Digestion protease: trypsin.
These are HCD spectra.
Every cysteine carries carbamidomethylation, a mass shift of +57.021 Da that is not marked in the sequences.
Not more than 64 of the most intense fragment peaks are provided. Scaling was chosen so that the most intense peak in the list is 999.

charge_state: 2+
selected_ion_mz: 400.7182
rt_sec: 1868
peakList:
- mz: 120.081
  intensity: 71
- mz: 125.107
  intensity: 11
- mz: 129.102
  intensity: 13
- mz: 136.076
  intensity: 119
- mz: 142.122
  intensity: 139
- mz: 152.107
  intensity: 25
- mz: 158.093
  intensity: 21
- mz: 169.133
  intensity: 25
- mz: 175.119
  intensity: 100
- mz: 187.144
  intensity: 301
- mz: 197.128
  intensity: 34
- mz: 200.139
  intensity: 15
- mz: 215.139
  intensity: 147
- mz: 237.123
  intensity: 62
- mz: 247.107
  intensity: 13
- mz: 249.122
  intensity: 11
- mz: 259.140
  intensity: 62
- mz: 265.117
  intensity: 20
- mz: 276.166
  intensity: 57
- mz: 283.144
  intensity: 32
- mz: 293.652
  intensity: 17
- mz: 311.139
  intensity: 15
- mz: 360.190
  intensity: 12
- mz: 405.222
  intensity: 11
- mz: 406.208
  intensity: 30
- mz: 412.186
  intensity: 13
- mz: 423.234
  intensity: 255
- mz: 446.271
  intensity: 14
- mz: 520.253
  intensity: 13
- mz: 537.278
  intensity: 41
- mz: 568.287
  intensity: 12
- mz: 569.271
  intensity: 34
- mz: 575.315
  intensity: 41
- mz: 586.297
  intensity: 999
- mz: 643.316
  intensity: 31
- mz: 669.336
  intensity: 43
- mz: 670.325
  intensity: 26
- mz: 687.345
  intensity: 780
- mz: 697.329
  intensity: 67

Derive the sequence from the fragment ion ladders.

Precursor record: m/z 400.7182 | charge 2+ | neutral mass 799.422 Da.

y series, read from the C-terminus, beginning at water plus a proton (19.018):
y1 175.119: +156.101 = R
y2 276.166: +101.047 = T
y3 423.234: +147.068 = F
y4 586.297: +163.063 = Y
y5 687.345: +101.048 = T
From the last y ion to the whole peptide (MH+): 113.08 = L/I

Assigned peptide ITYFTR, theoretical mass 799.423 Da. Caveat: nothing in these steps tells L from I.

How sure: 0.99
What each peak is: immonium F = 120.081, immonium Y = 136.076, y1-17 = 158.093, y1 = 175.119, a2 = 187.144, b2-18 = 197.128, b2 = 215.139, internal TY-28 = 237.123, internal TY-18 = 247.107, internal FT = 249.122, y2-17 = 259.140, internal TY = 265.117, y2 = 276.166, internal YF-28 = 283.144, y4^2 = 293.652, internal YF = 311.139, b3-18 = 360.190, y3-18 = 405.222, y3-17 = 406.208, internal TYF = 412.186, y3 = 423.234, y4-18 = 568.287, y4-17 = 569.271, y4 = 586.297, y5-18 = 669.336, y5-17 = 670.325, y5 = 687.345